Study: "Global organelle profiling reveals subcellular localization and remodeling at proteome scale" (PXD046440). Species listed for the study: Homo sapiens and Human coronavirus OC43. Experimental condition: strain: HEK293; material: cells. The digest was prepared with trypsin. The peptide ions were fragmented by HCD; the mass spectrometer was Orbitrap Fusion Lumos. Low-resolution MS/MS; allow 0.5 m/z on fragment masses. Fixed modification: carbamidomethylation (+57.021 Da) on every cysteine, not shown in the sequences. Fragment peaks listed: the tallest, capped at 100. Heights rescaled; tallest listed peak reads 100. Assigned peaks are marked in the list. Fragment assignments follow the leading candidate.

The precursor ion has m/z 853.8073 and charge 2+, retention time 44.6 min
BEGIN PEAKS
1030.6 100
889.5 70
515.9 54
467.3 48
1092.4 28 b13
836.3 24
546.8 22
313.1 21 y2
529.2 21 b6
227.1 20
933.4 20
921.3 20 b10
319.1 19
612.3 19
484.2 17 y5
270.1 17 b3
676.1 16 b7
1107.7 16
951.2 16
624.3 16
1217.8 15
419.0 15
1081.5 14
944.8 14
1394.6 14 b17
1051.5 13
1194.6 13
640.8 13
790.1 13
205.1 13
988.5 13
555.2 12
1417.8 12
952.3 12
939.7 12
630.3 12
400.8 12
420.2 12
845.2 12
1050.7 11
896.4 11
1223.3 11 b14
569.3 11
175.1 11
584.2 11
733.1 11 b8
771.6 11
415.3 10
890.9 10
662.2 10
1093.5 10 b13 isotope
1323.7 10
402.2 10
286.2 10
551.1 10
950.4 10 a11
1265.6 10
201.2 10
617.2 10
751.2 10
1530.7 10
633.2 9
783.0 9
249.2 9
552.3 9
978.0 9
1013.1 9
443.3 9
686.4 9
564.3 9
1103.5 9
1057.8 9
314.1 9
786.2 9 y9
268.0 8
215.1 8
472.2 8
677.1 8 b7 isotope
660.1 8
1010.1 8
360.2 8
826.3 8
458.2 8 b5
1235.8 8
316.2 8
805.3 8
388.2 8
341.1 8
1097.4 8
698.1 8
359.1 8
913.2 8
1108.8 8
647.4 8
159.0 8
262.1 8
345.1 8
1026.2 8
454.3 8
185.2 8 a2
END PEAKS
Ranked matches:
- DPGMGAM[Oxidation]GGMGGGMGGGM[Oxidation]F 0.85
Molecular formula: C66H103N19O24S5 | Error: -1.5 ppm | Matched intensity: 17% | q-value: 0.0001 | From protein: 60 kDa heat shock protein, mitochondrial (HSPD1, P10809) | Protein positions: 555-573 | Neutral mass: 1705.600 Da